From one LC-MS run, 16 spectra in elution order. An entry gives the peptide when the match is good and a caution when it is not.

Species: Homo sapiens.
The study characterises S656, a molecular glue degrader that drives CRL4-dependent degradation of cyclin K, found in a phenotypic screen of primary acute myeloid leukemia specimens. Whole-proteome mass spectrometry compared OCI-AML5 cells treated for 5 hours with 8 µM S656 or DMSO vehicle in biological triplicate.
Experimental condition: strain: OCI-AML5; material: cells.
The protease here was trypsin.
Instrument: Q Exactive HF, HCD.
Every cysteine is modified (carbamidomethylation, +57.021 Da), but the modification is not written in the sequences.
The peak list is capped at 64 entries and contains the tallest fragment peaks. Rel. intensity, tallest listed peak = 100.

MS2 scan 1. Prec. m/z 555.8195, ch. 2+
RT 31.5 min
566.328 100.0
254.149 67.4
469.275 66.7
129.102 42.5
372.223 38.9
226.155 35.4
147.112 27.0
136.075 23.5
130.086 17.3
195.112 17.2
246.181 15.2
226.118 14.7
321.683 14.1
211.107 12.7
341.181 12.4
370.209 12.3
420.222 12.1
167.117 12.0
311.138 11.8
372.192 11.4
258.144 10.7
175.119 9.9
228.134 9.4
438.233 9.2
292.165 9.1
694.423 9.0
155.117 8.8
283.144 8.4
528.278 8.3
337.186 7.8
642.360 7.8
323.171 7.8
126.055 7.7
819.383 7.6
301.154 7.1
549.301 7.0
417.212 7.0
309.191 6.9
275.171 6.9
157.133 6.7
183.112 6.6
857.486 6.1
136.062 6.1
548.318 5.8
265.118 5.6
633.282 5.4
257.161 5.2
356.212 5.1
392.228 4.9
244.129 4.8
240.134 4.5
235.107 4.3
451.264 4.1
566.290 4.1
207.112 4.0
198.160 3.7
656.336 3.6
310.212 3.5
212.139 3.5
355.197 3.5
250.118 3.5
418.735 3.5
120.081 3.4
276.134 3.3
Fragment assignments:
147.112	y1+ +K
275.171	y2+ +Q
372.223	y3+ +P
469.275	y4+ +P
566.328	y5+ +P
694.423	y6+ +K
857.486	y7+ +Y
254.149	b2+ +[Delta:H(2)C(2)]-LN
417.212	b3+ +Y
642.360	b5+ +KP
321.683	b5++
370.209	b6++ +P
418.735	b7++ +P
129.102	y1-H2O+
130.086	y1-NH3+
257.161	y2-H2O+
258.144	y2-NH3+
355.197	y3-NH3+
451.264	y4-H2O+
549.301	y5-NH3+
528.278	b4-NH3+
226.155	a2+
167.117	PP-CO internal
195.112	PP internal
226.118	PQ internal
292.165	YK internal
323.171	PPQ internal
420.222	PPPQ internal
136.075	Imm-Y
Assignment: [Delta:H(2)C(2)]-LNYKPPPQK - very likely, 90%
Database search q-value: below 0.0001

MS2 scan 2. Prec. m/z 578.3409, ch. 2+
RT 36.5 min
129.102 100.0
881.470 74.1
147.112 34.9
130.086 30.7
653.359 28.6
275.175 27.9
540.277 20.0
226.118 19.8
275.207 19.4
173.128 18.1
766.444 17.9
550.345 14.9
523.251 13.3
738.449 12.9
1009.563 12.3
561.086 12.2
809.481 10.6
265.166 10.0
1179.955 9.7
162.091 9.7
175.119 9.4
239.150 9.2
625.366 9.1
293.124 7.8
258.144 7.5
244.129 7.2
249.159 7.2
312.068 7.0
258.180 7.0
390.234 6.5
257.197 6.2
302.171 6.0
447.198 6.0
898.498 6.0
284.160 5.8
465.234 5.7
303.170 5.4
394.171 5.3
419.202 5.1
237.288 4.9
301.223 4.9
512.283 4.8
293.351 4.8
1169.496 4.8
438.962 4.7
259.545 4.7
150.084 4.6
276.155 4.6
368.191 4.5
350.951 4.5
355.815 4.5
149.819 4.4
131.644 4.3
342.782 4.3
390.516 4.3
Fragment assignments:
147.112	y1+ +K
275.207	y2+ +K
390.234	y3+ +D
540.277	b4+
653.359	b5+ +L
766.444	b6+ +I
881.470	b7+ +D
1009.563	b8+ +K
129.102	y1-H2O+
130.086	y1-NH3+
257.197	y2-H2O+
258.180	y2-NH3+
265.166	b2-NH3+
523.251	b4-NH3+
512.283	a4+
625.366	a5+
738.449	a6+
Assignment: [Delta:H(2)C(2)]-VREELIDKK - likely, 75%

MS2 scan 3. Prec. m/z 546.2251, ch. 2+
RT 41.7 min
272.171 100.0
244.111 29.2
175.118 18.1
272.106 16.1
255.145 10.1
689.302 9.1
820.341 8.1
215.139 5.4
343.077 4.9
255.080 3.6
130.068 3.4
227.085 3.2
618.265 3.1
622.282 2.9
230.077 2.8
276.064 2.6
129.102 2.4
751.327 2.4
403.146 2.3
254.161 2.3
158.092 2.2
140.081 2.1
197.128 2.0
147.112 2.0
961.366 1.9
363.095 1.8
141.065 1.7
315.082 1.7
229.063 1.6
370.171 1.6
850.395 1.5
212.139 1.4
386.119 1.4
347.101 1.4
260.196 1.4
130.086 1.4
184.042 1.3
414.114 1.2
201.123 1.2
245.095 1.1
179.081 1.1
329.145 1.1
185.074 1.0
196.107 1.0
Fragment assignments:
175.118	y1+ +R
272.171	y2+ +P
618.265	y5+ +ACD
689.302	y6+ +A
820.341	y7+ +M
141.065	b1+ +[Delta:H(2)C(2)]-N
272.106	b2+ +M
403.146	b3+ +M
158.092	y1-NH3+
254.161	y2-H2O+
255.145	y2-NH3+
370.171	y3-NH3+
255.080	b2-NH3+
386.119	b3-NH3+
244.111	a2+
276.064	CD internal
347.101	ACD internal
Assignment: [Delta:H(2)C(2)]-NMMAACDPR - very likely, 85%
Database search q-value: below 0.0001

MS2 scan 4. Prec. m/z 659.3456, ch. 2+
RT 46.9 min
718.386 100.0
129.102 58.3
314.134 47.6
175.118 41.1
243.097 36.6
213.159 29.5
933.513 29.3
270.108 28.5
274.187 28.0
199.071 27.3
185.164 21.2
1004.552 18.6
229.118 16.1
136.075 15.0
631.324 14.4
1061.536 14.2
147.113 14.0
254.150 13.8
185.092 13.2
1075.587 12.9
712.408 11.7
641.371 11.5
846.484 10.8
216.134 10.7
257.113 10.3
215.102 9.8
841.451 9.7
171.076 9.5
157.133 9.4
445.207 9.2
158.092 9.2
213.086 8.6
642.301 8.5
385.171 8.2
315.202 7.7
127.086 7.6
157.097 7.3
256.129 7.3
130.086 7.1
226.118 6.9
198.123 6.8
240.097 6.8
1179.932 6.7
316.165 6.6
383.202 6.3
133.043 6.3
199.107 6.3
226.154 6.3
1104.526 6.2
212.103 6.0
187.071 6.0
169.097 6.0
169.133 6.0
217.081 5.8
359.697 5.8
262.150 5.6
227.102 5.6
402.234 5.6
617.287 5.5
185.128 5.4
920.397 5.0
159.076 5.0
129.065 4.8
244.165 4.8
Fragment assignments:
175.118	y1+ +R
274.187	y2+ +V
718.386	y6+
359.697	y6++
846.484	y7+ +K
933.513	y8+ +S
1004.552	y9+ +A
1075.587	y10+ +A
243.097	b2+ +[Delta:H(2)C(2)]-TD
314.134	b3+ +A
385.171	b4+ +A
158.092	y1-NH3+
215.102	a2+
316.165	PFA internal
445.207	PFAE internal
Assignment: [Delta:H(2)C(2)]-TDAASKPFAEVR - very likely, 85%
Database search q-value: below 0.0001

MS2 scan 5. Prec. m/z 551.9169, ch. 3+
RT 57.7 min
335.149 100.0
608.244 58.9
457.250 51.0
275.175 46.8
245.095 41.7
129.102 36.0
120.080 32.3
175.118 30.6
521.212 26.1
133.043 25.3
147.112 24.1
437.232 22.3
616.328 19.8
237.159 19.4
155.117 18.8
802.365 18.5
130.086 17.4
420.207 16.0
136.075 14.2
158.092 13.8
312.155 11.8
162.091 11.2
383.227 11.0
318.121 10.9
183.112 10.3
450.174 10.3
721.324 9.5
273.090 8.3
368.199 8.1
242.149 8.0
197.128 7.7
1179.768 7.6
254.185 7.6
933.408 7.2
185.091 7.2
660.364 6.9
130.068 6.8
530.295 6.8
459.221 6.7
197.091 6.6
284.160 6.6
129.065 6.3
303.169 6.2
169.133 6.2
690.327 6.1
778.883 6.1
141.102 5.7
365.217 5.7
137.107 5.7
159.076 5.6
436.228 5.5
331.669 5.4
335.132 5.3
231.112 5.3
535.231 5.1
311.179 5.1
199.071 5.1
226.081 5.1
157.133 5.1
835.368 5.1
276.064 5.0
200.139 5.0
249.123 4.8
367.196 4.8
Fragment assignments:
175.118	y1+ +R
335.149	y2+ +C
450.174	y3+ +D
521.212	y4+ +A
608.244	y5+ +S
721.324	y6+ +L
835.368	y7+ +N
254.185	b2+ +[Delta:H(2)C(2)]-VK
383.227	b3+ +E
530.295	b4+ +F
690.327	b5+ +C
933.408	b7+ +EN
158.092	y1-NH3+
318.121	y2-NH3+
237.159	b2-NH3+
365.217	b3-H2O+
183.112	b3-H2O++
120.080	Imm-F
133.043	Imm-C(cam)
Assignment: [Delta:H(2)C(2)]-VKEFCENLSADCR - very likely, 85%
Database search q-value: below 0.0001

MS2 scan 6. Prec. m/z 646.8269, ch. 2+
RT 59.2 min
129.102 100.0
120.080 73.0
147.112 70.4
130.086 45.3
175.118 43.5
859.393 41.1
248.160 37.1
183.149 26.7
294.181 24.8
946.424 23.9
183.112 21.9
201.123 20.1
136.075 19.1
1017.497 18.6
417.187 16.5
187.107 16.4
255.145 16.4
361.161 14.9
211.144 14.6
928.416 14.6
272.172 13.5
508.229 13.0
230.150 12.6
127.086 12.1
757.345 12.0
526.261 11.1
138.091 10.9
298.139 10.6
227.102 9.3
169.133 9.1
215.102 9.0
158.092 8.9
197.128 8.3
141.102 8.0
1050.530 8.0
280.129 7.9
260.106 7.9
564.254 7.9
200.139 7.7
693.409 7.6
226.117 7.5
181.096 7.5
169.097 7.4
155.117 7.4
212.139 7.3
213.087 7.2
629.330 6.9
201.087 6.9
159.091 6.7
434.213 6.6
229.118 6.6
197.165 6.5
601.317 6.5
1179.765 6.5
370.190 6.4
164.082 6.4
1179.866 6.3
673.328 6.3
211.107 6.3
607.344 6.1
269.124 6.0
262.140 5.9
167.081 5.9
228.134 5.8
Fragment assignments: none made
Assignment: no reliable match

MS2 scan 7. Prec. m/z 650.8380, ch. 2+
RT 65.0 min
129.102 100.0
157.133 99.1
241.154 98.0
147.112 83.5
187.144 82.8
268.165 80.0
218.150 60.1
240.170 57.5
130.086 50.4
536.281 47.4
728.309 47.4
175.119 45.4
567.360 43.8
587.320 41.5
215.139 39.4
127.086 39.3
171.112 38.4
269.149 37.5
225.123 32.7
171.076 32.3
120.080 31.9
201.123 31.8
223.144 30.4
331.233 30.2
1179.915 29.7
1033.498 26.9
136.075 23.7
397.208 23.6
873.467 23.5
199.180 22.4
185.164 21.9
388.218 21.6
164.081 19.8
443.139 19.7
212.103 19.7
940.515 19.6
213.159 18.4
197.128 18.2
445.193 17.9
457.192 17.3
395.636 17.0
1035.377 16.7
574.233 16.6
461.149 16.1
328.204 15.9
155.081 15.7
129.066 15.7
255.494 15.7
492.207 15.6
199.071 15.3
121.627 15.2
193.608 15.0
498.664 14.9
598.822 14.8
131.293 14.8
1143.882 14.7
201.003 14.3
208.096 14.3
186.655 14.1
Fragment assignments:
147.112	y1+ +K
218.150	y2+ +A
331.233	y3+ +L
1033.498	y9+
268.165	b2+ +[Delta:H(2)C(2)]-LQ
397.208	b3+ +E
728.309	b6+ +ESD
129.102	y1-H2O+
130.086	y1-NH3+
201.123	y2-NH3+
240.170	a2+
445.193	ESDL internal
461.149	EESD internal
Assignment: [Delta:H(2)C(2)]-LQEESDLELAK - very likely, 90%
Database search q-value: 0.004

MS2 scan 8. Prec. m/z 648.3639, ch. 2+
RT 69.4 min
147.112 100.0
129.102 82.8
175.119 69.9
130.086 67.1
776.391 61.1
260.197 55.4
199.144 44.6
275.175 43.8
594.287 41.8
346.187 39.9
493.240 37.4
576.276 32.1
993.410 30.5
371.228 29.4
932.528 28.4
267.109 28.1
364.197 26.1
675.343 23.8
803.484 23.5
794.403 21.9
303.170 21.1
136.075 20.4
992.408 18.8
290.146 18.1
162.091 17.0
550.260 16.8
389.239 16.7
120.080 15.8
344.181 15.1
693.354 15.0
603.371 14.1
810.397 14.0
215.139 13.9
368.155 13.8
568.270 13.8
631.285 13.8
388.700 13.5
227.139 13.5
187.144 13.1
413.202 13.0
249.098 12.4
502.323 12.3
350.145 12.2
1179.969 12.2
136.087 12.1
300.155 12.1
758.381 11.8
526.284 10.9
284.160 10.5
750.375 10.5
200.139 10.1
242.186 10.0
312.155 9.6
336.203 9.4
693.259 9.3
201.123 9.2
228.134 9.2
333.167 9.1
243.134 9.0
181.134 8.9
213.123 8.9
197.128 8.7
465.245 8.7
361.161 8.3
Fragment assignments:
147.112	y1+ +K
260.197	y2+ +L
389.239	y3+ +E
502.323	y4+ +I
603.371	y5+ +T
803.484	y7+ +TV
932.528	y8+ +E
227.139	b2+ +[Delta:H(2)C(2)]-LS
364.197	b3+ +H
493.240	b4+ +E
594.287	b5+ +T
693.354	b6+ +V
794.403	b7+ +T
129.102	y1-H2O+
130.086	y1-NH3+
242.186	y2-H2O+
371.228	y3-H2O+
346.187	b3-H2O+
576.276	b5-H2O+
675.343	b6-H2O+
776.391	b7-H2O+
388.700	b7-H2O++
199.144	a2+
336.203	a3+
465.245	a4+
187.144	TI-CO internal
197.128	TI-H2O internal
201.123	TV internal
215.139	TI internal
243.134	IE internal
249.098	HE-H2O internal
267.109	HE internal
344.181	TIE internal
350.145	HET-H2O internal
368.155	HET internal
Assignment: [Delta:H(2)C(2)]-LSHETVTIELK - very likely, 90%
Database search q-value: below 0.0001

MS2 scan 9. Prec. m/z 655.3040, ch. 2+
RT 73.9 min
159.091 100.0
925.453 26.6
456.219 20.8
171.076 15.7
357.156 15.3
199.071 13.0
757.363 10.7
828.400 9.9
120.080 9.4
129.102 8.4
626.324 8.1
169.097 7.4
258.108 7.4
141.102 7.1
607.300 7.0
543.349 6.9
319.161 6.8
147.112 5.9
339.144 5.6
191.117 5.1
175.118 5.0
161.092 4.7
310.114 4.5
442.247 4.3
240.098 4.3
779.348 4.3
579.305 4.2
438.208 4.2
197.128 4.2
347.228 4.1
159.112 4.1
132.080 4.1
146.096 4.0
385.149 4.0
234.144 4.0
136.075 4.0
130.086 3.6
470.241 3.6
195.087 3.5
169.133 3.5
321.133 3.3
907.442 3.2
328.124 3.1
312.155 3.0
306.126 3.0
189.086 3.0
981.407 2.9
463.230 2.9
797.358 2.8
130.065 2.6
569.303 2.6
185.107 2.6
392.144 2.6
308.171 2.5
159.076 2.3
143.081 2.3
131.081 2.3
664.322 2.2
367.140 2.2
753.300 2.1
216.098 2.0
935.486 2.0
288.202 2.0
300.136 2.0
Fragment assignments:
147.112	y1+ +K
319.161	y3+ +GD
456.219	y4+ +H
569.303	y5+ +I
626.324	y6+ +G
757.363	y7+ +M
828.400	y8+ +A
925.453	y9+ +P
463.230	y9++
199.071	b2+ +[Delta:H(2)C(2)]-DG
385.149	b3+ +W
129.102	y1-H2O+
130.086	y1-NH3+
438.208	y4-H2O+
907.442	y9-H2O+
367.140	b3-H2O+
171.076	a2+
357.156	a3+
141.102	PA-CO internal
169.097	PA internal
195.087	HG internal
300.136	PAM internal
308.171	GIH internal
310.114	HGD internal
470.241	PAMGI internal
607.300	PAMGIH internal
159.091	Imm-W
Assignment: [Delta:H(2)C(2)]-DGWPAMGIHGDK - likely, 80%

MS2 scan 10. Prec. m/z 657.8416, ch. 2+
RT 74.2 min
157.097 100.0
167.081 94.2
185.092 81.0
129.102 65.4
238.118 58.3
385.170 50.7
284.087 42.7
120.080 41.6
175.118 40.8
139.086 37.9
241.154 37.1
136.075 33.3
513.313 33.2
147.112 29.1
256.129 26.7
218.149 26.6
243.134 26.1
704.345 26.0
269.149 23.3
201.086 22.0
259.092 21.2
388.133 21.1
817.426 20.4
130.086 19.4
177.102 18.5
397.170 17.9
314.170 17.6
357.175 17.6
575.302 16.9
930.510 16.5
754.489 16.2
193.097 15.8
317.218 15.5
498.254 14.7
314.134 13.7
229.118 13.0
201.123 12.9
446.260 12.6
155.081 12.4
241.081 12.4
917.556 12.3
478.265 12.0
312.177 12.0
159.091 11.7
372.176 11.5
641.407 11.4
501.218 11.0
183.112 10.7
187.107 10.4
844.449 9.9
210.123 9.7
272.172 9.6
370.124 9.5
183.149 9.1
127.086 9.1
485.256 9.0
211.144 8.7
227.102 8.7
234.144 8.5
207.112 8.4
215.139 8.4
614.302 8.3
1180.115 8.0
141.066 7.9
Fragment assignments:
147.112	y1+ +K
218.149	y2+ +A
317.218	y3+ +V
446.260	y4+ +E
575.302	y5+ +E
704.345	y6+ +E
817.426	y7+ +I
930.510	y8+ +L
185.092	b2+ +[Delta:H(2)C(2)]-AS
256.129	b3+ +A
385.170	b4+ +E
498.254	b5+ +L
129.102	y1-H2O+
130.086	y1-NH3+
201.123	y2-NH3+
167.081	b2-H2O+
238.118	b3-H2O+
157.097	a2+
357.175	a4+
201.086	AE internal
215.139	EL-CO internal
229.118	EV internal
241.081	EE-H2O internal
243.134	EL internal
259.092	EE internal
314.170	AEL internal
370.124	EEE-H2O internal
372.176	IEE internal
388.133	EEE internal
485.256	ELIE internal
501.218	IEEE internal
Assignment: [Delta:H(2)C(2)]-ASAELIEEEVAK - very likely, 90%
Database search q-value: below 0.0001

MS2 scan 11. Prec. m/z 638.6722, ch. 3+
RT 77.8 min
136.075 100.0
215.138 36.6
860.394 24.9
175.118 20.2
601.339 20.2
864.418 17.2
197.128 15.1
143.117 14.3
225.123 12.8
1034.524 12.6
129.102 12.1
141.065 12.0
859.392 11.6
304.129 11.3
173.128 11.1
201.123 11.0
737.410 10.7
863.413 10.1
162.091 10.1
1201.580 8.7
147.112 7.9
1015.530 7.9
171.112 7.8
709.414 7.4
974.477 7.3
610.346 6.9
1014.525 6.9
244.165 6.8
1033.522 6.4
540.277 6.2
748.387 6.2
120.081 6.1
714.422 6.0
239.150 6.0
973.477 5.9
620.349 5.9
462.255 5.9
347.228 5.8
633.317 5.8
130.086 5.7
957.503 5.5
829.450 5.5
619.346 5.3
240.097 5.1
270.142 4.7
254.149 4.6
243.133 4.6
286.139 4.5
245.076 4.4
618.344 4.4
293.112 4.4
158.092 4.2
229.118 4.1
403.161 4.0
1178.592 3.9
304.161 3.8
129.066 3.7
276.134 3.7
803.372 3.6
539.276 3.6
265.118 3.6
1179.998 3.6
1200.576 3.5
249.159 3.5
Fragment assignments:
175.118	y1+ +R
601.339	y5+
714.422	y6+ +I
829.450	y7+ +D
539.276	b4+
270.142	b4++
737.410	b6+ +VV
957.503	b8+ +YG
1014.525	b9+ +G
1200.576	b11+ +AD
158.092	y1-NH3+
709.414	a6+
286.139	DIG internal
136.075	Imm-Y
1015.530	b9+ isotope
Assignment: [Delta:H(2)C(2)]-VRPCVVYGGADIGQQIR - toss-up, 60%

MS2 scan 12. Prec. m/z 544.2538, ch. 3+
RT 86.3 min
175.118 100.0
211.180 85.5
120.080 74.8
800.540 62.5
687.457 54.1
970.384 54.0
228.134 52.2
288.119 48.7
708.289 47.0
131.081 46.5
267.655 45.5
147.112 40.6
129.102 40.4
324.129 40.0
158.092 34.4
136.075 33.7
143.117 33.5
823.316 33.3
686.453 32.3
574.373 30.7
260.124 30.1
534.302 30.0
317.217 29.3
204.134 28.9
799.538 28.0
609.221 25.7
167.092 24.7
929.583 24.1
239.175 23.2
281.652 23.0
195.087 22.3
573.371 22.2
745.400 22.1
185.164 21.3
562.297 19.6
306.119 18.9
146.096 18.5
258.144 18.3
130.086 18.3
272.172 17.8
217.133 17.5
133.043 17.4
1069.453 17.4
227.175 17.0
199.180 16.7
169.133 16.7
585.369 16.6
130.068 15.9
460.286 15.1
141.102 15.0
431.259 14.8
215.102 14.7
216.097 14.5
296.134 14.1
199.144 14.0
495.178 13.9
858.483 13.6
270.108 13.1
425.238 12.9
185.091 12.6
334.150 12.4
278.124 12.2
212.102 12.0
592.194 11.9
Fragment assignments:
175.118	y1+ +R
495.178	y3+ +CC
609.221	y4+ +N
708.289	y5+ +V
823.316	y6+ +D
970.384	y7+ +F
1069.453	y8+ +V
239.175	b2+ +[Delta:H(2)C(2)]-VL
425.238	b4+ +EG
562.297	b5+ +H
281.652	b5++
158.092	y1-NH3+
592.194	y4-NH3+
211.180	a2+
534.302	a5+
306.119	EGH-H2O internal
324.129	EGH internal
120.080	Imm-F
133.043	Imm-C(cam)
Assignment: [Delta:H(2)C(2)]-VLEGHVFDVNCCR - very likely, 90%
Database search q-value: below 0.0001

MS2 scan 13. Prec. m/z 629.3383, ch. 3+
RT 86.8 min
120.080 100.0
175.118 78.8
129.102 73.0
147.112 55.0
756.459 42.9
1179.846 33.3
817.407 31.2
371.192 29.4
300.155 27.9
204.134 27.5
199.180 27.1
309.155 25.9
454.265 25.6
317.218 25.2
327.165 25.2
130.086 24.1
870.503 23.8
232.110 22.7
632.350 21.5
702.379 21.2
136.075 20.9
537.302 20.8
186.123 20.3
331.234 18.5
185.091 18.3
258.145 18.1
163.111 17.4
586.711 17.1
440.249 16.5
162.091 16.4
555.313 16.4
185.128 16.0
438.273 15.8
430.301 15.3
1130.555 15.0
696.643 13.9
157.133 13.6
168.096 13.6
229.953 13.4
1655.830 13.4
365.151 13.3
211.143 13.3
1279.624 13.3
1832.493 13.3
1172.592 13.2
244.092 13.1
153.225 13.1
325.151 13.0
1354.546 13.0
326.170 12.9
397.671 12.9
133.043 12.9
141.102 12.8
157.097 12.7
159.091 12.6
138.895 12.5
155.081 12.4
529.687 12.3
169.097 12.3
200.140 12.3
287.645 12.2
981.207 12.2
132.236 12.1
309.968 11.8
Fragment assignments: none made
Assignment: no peptide assigned

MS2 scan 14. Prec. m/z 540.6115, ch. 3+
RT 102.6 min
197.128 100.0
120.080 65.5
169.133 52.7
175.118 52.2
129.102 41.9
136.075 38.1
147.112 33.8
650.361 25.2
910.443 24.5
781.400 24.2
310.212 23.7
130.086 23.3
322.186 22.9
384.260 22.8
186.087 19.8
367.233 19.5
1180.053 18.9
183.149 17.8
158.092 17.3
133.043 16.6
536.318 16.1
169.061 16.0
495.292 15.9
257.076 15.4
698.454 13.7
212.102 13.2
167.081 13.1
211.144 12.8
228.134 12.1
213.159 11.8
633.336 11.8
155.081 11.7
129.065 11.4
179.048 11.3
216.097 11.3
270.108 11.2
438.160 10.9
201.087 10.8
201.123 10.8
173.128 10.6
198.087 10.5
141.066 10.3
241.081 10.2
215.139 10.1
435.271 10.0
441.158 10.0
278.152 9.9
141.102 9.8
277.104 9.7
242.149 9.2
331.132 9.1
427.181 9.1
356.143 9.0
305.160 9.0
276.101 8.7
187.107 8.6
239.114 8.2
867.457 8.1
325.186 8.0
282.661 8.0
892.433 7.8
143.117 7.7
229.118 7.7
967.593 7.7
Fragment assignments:
175.118	y1+ +R
322.186	y2+ +F
435.271	y3+ +L
536.318	y4+ +T
650.361	y5+ +N
781.400	y6+ +M
910.443	y7+ +E
197.128	b2+ +[Delta:H(2)C(2)]-LG
310.212	b3+ +I
367.233	b4+ +G
495.292	b5+ +Q
158.092	y1-NH3+
305.160	y2-NH3+
633.336	y5-NH3+
892.433	y7-H2O+
169.133	a2+
186.087	GQ internal
198.087	QS-H2O internal
215.139	TL internal
216.097	QS internal
228.134	GIG internal
120.080	Imm-F
Assignment: [Delta:H(2)C(2)]-LGIGQSQEMNTLFR - very likely, 90%
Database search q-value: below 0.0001

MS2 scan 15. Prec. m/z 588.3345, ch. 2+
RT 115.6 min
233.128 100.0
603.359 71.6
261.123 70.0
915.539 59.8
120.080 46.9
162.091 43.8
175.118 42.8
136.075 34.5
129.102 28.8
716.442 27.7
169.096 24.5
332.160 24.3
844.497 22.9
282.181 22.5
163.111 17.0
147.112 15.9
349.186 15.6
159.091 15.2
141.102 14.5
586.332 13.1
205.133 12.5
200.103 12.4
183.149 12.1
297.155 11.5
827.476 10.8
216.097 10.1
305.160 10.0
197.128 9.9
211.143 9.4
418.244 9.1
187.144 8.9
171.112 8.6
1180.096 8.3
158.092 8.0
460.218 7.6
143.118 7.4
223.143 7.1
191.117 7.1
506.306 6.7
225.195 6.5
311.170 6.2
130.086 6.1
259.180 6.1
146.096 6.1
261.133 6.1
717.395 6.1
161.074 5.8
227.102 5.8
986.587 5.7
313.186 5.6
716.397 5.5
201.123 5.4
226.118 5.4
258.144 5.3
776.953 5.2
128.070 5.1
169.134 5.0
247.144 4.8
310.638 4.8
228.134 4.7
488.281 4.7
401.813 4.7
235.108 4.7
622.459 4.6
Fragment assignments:
175.118	y1+ +R
506.306	y4+ +ALF
603.359	y5+ +P
716.442	y6+ +L
844.497	y7+ +Q
915.539	y8+ +A
261.123	b2+ +[Delta:H(2)C(2)]-YA
332.160	b3+ +A
460.218	b4+ +Q
158.092	y1-NH3+
305.160	y2-NH3+
418.244	y3-NH3+
586.332	y5-NH3+
827.476	y7-NH3+
162.091	a1+
233.128	a2+
141.102	PA-CO internal
169.096	PA internal
183.149	LP-CO internal
200.103	AQ internal
211.143	LP internal
282.181	LPA internal
313.186	AQL internal
120.080	Imm-F
136.075	Imm-Y
Assignment: [Delta:H(2)C(2)]-YAAQLPALFR - very likely, 85%
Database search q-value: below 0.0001

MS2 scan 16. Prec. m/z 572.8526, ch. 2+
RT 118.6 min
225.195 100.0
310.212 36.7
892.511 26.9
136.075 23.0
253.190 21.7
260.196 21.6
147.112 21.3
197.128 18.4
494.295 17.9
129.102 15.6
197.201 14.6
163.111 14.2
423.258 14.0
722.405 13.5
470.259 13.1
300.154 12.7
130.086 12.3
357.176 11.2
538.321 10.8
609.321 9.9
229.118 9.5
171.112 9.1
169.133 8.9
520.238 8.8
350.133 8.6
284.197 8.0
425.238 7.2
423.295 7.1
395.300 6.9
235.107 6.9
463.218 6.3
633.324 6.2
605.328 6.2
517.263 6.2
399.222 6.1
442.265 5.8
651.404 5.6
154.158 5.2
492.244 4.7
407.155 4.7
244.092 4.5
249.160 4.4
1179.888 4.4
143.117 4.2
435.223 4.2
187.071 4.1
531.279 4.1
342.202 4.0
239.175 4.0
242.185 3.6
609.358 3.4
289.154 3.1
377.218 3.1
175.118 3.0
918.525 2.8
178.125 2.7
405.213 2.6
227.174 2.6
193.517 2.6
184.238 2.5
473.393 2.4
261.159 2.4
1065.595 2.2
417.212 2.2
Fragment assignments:
147.112	y1+ +K
260.196	y2+ +L
423.258	y3+ +Y
494.295	y4+ +A
609.321	y5+ +D
722.405	y6+ +L
892.511	y8+ +GL
253.190	b2+ +[Delta:H(2)C(2)]-IL
310.212	b3+ +G
423.295	b4+ +L
651.404	b6+ +LD
129.102	y1-H2O+
130.086	y1-NH3+
242.185	y2-H2O+
225.195	a2+
395.300	a4+
143.117	LG-CO internal
171.112	LG internal
187.071	DA internal
227.174	LL internal
229.118	LD internal
235.107	AY internal
284.197	LGL internal
300.154	LDA internal
342.202	LLD internal
350.133	DAY internal
399.222	GLLD internal
463.218	LDAY internal
136.075	Imm-Y
Assignment: [Delta:H(2)C(2)]-ILGLLDAYLK - very likely, 90%
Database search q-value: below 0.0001